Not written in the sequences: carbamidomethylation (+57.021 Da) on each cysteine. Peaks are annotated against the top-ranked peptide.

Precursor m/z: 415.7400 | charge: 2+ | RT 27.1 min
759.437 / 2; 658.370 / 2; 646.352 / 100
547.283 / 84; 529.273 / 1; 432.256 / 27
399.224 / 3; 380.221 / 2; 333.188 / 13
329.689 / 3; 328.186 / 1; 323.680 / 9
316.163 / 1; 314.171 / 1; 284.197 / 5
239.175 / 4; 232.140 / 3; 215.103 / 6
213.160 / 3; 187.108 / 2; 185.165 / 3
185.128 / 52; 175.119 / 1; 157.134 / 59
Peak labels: y1 at 175.119; y2 at 232.140; y3 at 333.188; y4 at 432.256; y5 at 547.283; y6 at 646.352; y6++ at 323.680; y7 at 759.437; y7++ at 380.221; b2 at 185.128; b3 at 284.197; b4 at 399.224; y3-NH3 at 316.163; y5-H2O at 529.273; a2 at 157.134; int LV-CO at 185.165; int VD-CO at 187.108; int LV at 213.160; int VD at 215.103; int VDV at 314.171; int LVD at 328.186
Leading candidate: ALVDVTGR 0.99
Molecular formula: C35H63N11O12
Monoisotopic mass: 829.4658 Da
Precursor mass error: -0.4 ppm
Matched intensity: 98%
Backbone bonds with an ion: 7 of 7
Neutral mass: 829.465 Da
Residues whose order the peaks leave open: none

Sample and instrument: Experimental condition: run type: standard. Fragmentation method: HCD. Origin: chemical peptide synthesis.